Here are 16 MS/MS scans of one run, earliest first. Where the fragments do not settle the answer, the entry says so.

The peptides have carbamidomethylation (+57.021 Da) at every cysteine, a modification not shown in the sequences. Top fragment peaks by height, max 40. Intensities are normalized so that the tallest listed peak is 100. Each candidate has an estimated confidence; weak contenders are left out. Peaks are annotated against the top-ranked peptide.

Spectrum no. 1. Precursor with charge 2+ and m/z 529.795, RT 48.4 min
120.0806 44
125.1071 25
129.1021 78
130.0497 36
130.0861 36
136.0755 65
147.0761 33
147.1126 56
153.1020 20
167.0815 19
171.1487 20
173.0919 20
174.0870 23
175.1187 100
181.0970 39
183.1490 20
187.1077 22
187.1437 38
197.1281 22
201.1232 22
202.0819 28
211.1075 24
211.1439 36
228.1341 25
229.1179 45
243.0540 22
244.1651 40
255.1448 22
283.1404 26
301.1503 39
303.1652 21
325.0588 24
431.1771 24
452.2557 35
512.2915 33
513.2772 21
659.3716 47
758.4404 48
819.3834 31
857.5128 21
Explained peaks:
mz,ion
147.1126,y1
244.1651,y2
659.3716,y6
758.4404,y7
857.5128,y8
202.0819,b2
301.1503,b3
129.1021,y1-H2O
130.0861,y1-NH3
283.1404,b3-H2O
174.0870,a2
Peptide: NSVVSLSQPK (high)

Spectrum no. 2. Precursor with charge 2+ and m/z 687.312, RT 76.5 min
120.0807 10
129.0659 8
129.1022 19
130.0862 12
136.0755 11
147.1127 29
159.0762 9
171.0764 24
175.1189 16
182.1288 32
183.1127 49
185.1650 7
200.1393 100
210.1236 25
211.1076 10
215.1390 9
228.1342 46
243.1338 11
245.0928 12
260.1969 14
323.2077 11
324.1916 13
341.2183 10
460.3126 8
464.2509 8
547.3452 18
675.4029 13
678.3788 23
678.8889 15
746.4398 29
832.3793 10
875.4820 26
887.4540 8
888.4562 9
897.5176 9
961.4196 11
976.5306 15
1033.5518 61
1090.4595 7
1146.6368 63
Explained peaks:
mz,ion
175.1189,y1
832.3793,y7
961.4196,y8
1090.4595,y9
171.0764,b1
Peptide: [Acetyl]-QLEEAEEEAQR (low)

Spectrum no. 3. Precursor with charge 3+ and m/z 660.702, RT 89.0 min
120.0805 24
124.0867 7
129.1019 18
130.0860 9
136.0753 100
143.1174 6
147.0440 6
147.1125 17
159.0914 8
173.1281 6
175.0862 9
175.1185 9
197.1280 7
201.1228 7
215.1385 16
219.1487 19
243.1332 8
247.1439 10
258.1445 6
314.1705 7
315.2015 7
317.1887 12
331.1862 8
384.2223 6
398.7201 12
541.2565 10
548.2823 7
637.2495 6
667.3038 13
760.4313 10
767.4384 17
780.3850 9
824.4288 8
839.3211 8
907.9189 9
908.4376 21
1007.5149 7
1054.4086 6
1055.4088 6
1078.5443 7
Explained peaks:
mz,ion
147.1125,y1
315.2015,y3
767.4384,y9
384.2223,y9(2+)
247.1439,b2
129.1019,y1-H2O
130.0860,y1-NH3
201.1228,y2-NH3
219.1487,a2
120.0805,immonium F
Peptide: FVAAAPVAAATTAAPAAAAAPAK (low)

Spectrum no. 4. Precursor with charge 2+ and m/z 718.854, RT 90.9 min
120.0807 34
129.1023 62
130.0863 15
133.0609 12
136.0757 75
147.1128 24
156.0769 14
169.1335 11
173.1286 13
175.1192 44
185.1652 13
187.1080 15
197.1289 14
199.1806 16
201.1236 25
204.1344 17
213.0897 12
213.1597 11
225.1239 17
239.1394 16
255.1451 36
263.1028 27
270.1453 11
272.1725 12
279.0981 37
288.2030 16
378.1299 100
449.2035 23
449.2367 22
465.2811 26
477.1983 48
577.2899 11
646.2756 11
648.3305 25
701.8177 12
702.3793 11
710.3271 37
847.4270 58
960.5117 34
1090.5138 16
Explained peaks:
mz,ion
147.1128,y1
204.1344,y2
449.2367,y5
577.2899,y6
648.3305,y7
847.4270,y9
960.5117,y10
263.1028,b2
378.1299,b3
477.1983,b4
129.1023,y1-H2O
130.0863,y1-NH3
187.1080,y2-NH3
449.2035,a4
185.1652,int(VI-CO)
213.1597,int(VI)
279.0981,int(YD)
136.0757,immonium Y
Peptide: [Acetyl]-GYDVIAQAQSGTGK (fairly high)

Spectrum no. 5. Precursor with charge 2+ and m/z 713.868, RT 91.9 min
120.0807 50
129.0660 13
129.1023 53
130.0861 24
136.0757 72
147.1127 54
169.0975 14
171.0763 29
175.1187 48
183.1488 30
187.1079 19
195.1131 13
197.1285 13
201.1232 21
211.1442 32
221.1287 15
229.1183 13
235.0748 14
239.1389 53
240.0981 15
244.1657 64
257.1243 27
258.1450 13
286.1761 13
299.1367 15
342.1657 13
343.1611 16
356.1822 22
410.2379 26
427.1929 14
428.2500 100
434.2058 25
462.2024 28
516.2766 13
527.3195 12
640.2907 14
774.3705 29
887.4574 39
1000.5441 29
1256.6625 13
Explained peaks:
mz,ion
175.1187,y1
774.3705,y6
887.4574,y7
1000.5441,y8
1256.6625,y10
171.0763,b1
299.1367,b2
427.1929,b3
Peptide: [Acetyl]-QQQLLNEENLR (fairly high)

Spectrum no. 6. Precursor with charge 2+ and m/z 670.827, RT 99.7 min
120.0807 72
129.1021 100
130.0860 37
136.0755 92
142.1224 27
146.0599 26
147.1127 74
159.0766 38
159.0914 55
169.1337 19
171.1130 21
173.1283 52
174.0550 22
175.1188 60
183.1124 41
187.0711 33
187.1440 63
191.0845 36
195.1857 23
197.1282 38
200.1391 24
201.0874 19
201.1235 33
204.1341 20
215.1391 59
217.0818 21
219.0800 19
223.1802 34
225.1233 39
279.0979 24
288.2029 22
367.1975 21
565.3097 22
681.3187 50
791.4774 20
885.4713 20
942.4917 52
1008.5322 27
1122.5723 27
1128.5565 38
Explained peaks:
mz,ion
175.1188,y1
288.2029,y2
565.3097,y4
791.4774,y6
1008.5322,y8
1122.5723,y9
219.0800,b2
191.0845,a2
136.0755,immonium Y
Peptide: M[Oxidation]ANGCLLNYLR (high)

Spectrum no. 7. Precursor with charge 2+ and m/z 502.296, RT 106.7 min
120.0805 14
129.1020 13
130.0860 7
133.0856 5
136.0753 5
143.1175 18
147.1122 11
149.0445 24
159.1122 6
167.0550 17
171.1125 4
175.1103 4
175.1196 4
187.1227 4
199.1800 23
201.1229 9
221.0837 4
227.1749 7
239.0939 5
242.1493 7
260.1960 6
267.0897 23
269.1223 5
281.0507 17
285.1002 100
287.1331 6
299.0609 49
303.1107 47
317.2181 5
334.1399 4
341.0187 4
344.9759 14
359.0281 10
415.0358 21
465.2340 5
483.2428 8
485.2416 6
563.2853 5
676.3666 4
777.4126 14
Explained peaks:
mz,ion
147.1122,y1
260.1960,y2
317.2181,y3
563.2853,y5
676.3666,y6
777.4126,y7
227.1749,b2
129.1020,y1-H2O
130.0860,y1-NH3
199.1800,a2
Peptide: LLTLMDGLK (fairly high)

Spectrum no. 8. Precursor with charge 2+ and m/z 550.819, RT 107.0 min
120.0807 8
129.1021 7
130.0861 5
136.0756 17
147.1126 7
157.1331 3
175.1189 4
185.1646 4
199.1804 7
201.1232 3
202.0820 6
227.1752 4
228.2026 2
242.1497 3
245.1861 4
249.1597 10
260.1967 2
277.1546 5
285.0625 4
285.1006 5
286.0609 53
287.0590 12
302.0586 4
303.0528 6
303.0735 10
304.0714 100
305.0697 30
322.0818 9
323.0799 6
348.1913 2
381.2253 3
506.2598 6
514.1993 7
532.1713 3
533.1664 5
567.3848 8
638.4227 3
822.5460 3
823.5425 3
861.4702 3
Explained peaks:
mz,ion
245.1861,y2
227.1752,y2-H2O
Peptide: LNSNTQVVLL (low)

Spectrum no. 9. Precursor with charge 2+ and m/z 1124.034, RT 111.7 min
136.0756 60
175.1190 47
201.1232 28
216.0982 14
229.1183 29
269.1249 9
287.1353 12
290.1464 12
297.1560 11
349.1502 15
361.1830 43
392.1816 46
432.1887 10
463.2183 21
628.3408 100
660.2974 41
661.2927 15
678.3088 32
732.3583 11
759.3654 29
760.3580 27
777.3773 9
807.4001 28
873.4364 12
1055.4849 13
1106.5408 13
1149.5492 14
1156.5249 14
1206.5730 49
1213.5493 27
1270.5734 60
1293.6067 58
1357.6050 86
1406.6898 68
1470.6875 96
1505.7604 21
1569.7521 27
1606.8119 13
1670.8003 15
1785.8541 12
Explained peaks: no ion series assigned
Peptide: unassigned

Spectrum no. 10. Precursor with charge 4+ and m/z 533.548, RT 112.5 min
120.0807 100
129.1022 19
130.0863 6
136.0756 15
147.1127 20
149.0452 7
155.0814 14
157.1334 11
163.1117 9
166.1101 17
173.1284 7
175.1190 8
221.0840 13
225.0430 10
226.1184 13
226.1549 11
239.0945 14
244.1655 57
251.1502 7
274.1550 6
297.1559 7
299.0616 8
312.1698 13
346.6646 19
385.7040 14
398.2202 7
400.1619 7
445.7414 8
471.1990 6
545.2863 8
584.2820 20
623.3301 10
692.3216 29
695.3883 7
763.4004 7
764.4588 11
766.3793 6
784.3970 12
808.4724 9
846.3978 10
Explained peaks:
mz,ion
147.1127,y1
244.1655,y2
584.2820,b5
784.3970,b7
129.1022,y1-H2O
130.0863,y1-NH3
226.1549,y2-H2O
766.3793,b7-H2O
157.1334,a2
297.1559,int(PQA)
398.2202,int(HFL)
400.1619,int(FHD)
471.1990,int(AFHD)
695.3883,int(PTHFLV)
120.0807,immonium F
Peptide: LAFHDISPQAPTHFLVIPK (low)

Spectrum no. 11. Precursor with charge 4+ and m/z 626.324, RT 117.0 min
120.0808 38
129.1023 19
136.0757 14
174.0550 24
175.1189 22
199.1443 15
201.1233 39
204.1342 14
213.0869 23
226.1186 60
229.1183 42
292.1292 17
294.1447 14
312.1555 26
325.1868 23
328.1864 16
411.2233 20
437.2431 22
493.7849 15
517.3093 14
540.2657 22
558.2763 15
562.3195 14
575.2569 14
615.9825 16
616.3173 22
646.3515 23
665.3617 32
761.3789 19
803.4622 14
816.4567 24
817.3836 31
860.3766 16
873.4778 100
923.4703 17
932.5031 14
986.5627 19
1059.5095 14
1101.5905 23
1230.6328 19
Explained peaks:
mz,ion
175.1189,y1
517.3093,y4
646.3515,y5
816.4567,y7
873.4778,y8
437.2431,y8(2+)
986.5627,y9
493.7849,y9(2+)
1101.5905,y10
1230.6328,y11
761.3789,y13(2+)
923.4703,y16(2+)
615.9825,y16(3+)
558.2763,b5
213.0869,b2-H2O
312.1555,b3-H2O
411.2233,b4-H2O
540.2657,b5-H2O
199.1443,int(VV)
201.1233,int(TV)
226.1186,int(PQ)
229.1183,int(VE)
292.1292,int(TW[Trp->Kynurenin])
325.1868,int(VPQ)
328.1864,int(VVE)
616.3173,y16(3+)+i
Peptide: ETVVEVPQVTW[Trp->Kynurenin]EDIGGLEDVKR (fairly high)

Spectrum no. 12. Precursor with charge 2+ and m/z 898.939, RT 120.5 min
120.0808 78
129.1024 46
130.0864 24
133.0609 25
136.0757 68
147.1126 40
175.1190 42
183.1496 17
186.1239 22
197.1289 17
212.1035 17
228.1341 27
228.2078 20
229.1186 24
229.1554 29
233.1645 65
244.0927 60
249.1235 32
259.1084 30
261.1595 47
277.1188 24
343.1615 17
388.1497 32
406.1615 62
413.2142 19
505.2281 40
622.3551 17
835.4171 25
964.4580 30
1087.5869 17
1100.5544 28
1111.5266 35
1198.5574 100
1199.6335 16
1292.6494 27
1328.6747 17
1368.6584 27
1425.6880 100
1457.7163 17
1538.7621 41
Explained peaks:
mz,ion
147.1126,y1
1292.6494,y11
277.1188,b2
406.1615,b3
505.2281,b4
129.1024,y1-H2O
130.0864,y1-NH3
259.1084,b2-H2O
388.1497,b3-H2O
249.1235,a2
120.0808,immonium F
136.0757,immonium Y
Peptide: [Delta:H(2)C(2)]-YSEVFEAINITNNEK (low)

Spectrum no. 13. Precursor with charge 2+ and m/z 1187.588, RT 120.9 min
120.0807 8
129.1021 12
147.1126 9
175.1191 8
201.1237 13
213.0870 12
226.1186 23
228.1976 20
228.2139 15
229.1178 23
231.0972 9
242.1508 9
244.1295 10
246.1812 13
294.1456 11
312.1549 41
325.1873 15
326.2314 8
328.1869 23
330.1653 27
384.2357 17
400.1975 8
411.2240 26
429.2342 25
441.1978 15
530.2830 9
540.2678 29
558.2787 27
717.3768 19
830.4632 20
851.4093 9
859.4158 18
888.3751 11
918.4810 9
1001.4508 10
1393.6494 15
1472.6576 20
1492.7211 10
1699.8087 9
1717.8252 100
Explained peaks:
mz,ion
147.1126,y1
246.1812,y2
717.3768,y7
830.4632,y8
1393.6494,y12
1492.7211,y13
1717.8252,y15
859.4158,y15(2+)
231.0972,b2
330.1653,b3
429.2342,b4
558.2787,b5
129.1021,y1-H2O
1699.8087,y15-H2O
213.0870,b2-H2O
312.1549,b3-H2O
411.2240,b4-H2O
540.2678,b5-H2O
530.2830,a5
201.1237,int(TV)
226.1186,int(PQ)
229.1178,int(VE)
325.1873,int(VPQ)
328.1869,int(VVE)
Peptide: ETVVEVPQVTW[Dioxidation]EDIGGLEDVK (fairly high)

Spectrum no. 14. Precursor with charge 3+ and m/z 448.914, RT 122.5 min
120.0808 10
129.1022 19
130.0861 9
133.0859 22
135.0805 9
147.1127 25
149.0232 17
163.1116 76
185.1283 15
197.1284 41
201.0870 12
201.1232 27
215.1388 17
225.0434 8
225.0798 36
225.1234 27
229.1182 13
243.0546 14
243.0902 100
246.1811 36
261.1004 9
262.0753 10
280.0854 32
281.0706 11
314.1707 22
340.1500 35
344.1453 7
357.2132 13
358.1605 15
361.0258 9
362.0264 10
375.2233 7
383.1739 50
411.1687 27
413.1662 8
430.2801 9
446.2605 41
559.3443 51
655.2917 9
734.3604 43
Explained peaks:
mz,ion
147.1127,y1
246.1811,y2
375.2233,y3
446.2605,y4
559.3443,y5
358.1605,b3
129.1022,y1-H2O
130.0861,y1-NH3
357.2132,y3-H2O
225.1234,b2-H2O
340.1500,b3-H2O
655.2917,b6-H2O
215.1388,a2
314.1707,int(IAE)
344.1453,int(DLD)
Peptide: [Acetyl]-SLDLDSIIAEVK (medium)

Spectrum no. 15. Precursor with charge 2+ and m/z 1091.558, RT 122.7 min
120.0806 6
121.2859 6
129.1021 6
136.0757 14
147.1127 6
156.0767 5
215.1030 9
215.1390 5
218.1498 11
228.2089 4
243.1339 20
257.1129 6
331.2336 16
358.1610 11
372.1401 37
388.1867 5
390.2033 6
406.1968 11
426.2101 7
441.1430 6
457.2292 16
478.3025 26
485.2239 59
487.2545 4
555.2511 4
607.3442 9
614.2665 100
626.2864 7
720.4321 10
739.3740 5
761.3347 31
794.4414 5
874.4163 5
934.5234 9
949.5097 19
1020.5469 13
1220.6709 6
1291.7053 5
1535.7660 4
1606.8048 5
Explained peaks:
mz,ion
156.0767,y1
426.2101,y4
555.2511,y5
626.2864,y6
739.3740,y7
949.5097,y9
1020.5469,y10
1220.6709,y12
1291.7053,y13
1535.7660,y15
1606.8048,y16
243.1339,b2
406.1968,b3
388.1867,b3-H2O
487.2545,b4-H2O
215.1390,a2
136.0757,immonium Y
Peptide: ELYVAADEASIAPILAEAQAH (high)

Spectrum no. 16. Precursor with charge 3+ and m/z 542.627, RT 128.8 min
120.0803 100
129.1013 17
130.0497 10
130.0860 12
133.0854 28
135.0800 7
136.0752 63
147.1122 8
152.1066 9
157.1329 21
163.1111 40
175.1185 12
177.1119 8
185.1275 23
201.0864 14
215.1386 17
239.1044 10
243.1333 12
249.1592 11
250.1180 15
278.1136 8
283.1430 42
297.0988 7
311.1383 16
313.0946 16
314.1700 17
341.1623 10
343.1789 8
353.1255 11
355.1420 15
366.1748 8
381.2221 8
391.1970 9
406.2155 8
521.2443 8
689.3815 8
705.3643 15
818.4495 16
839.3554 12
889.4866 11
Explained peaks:
mz,ion
406.2155,y3
521.2443,y4
705.3643,y6
818.4495,y7
889.4866,y8
311.1383,b2
283.1430,a2
157.1329,int(LA-CO)
185.1275,int(LA)
201.0864,int(AE)
215.1386,int(EL-CO)
243.1333,int(EL)
314.1700,int(LAE)
366.1748,int(LDH)
120.0803,immonium F
136.0752,immonium Y
Peptide: FYLAELALALDHLH (fairly high)

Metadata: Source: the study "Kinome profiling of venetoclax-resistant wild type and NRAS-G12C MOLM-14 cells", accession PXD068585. The biological source of the sample is Homo sapiens. The study asks how acute myeloid leukemia cells become resistant to venetoclax and gilteritinib, with RAS pathway stimulation as the suspected cause. Kinome profiling by multiplexed kinase inhibitor bead enrichment compared MOLM-14 cells with wild type or G12C-mutant NRAS, either treatment-naive or venetoclax resistant. The sample: strain: MOLM-14; material: cells; genotype: NRAS G12C; extract: multiplexed kinase inhibitor bead enrichment. Enzyme used for proteolysis: trypsin. Acquisition details: instrument Q Exactive HF, fragmentation HCD.